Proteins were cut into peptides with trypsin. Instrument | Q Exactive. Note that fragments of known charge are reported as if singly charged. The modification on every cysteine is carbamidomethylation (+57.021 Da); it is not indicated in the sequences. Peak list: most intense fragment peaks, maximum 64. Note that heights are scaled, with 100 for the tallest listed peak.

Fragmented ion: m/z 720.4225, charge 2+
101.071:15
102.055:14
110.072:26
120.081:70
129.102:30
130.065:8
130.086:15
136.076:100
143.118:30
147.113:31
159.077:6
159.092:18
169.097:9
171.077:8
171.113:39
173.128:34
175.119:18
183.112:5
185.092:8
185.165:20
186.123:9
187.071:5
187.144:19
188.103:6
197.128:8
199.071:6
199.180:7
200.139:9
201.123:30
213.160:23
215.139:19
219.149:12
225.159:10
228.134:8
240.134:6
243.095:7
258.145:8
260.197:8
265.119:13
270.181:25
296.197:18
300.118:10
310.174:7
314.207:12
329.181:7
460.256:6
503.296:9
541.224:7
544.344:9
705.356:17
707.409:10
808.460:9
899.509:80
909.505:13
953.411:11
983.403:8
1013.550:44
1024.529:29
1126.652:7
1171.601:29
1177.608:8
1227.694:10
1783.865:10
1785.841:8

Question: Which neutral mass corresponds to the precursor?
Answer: With 1.00728 as the proton mass, (m/z − 1.00728) × 2 = 1438.830 Da.

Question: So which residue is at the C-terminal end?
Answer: It is arginine (R).

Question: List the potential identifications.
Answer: VLTINPWLTQVR
Estimated probability: 99%

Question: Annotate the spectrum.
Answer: {"y1": 175.119, "y4": 503.296, "y7": 899.509, "y8": 1013.550, "y10": 1227.694, "b2": 213.160, "b3": 314.207, "b3-H2O": 296.197, "a2": 185.165, "int(TIN)": 329.181, "Imm-Q": 101.071, "Imm-W": 159.092}